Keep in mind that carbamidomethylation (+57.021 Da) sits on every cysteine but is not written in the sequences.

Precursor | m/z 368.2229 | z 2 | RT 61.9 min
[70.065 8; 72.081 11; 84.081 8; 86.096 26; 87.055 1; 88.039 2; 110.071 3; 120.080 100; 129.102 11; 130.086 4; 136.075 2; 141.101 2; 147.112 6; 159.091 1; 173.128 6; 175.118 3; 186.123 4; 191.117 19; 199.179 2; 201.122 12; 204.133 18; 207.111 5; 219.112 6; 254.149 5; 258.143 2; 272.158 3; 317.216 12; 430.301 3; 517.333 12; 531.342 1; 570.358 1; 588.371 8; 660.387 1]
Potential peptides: {"FASLLGK": "weak, 50%", "FASLIGK": "weak, 50%"}
The sequence fits with Ile and with Leu.
Observed mass: 734.431 Da
Explained peaks for the first candidate: 84.081 -> imm(K-NH3); 86.096 -> imm(L/I); 120.080 -> imm(F); 129.102 -> y1-H2O+; 130.086 -> y1-NH3+; 147.112 -> y1+; 173.128 -> internal SL-CO; 186.123 -> y2-H2O+; 191.117 -> a2+; 201.122 -> internal SL; 204.133 -> y2+; 219.112 -> b2+; 254.149 -> internal ASL-H2O; 272.158 -> internal ASL; 317.216 -> y3+; 430.301 -> y4+; 517.333 -> y5+; 570.358 -> y6-H2O+; 588.371 -> y6+

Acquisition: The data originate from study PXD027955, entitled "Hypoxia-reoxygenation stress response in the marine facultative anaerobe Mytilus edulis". This one is from Mytilus edulis. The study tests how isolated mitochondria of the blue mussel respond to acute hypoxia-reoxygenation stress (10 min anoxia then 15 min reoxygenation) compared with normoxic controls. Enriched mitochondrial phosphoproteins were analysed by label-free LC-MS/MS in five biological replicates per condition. The sample: material: digestive gland mitochondria; extract: phosphoprotein enrichment; treatment: normoxic control. Protease for the digest: trypsin. Note that the instrument was Q Exactive.